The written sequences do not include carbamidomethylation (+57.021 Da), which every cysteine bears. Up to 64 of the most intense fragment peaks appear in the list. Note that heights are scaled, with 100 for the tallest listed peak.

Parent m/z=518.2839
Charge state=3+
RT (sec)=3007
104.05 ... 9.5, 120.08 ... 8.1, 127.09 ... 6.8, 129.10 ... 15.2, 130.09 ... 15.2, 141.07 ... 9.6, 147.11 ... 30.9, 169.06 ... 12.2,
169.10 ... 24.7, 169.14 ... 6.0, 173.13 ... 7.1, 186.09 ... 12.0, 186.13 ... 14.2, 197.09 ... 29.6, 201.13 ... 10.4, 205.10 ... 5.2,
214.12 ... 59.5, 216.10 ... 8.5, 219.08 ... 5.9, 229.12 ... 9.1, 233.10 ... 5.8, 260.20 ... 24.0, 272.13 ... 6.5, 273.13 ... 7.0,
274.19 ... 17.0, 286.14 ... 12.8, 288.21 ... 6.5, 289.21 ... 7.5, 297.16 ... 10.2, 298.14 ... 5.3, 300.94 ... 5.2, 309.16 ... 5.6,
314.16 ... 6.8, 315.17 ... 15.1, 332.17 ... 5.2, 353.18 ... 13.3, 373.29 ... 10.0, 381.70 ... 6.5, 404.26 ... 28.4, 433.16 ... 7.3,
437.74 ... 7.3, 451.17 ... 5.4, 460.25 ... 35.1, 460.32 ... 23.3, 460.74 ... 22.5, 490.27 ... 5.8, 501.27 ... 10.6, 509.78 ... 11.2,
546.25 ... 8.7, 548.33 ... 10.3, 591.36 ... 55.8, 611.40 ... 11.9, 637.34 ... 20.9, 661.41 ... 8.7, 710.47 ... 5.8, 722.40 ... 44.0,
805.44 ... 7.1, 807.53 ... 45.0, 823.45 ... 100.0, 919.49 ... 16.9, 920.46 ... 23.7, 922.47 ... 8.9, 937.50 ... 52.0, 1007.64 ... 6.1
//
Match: ANGGDMSLPVTHLLK (high)
Modified residues: none; Chemical formula: C67H113N19O21S; Calculated monoisotopic mass: 1551.8079 Da; Mass error: +14.1 ppm; Cleavages seen: 8 of 14; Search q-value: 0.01; Source protein: Cyclic di-AMP binding protein CbpA (cbpA, A0A2R7ZVN0); Measured neutral mass: 1551.830 Da
Identified fragments: 147.11 [y1] | 404.26 [y7++] | 260.20 [y2] | 130.09 [y1-NH3] | 129.10 [y1-H2O] | 169.06 [b2-NH3] | 186.09 [b2] | 611.40 [y5] | 373.29 [y3] | 104.05 [imm. M] | 1007.64 [y9] | 710.47 [y6]
Likely also present: VNTMMSILK [z=2] - 214.12 [b2] | 315.17 [b3] | 460.32 [y4] | 591.36 [y5] | 722.40 [y6] | 823.45 [y7] | 937.50 [y8]

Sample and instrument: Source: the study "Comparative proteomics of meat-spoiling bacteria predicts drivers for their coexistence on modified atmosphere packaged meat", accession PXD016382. Experimental condition: material: bacterial cells; medium: meat simulation medium; time: exponential growth phase. Proteins were subjected to digestion with trypsin. Mass spectrometer: Q Exactive HF-X. Fragmentation method: HCD.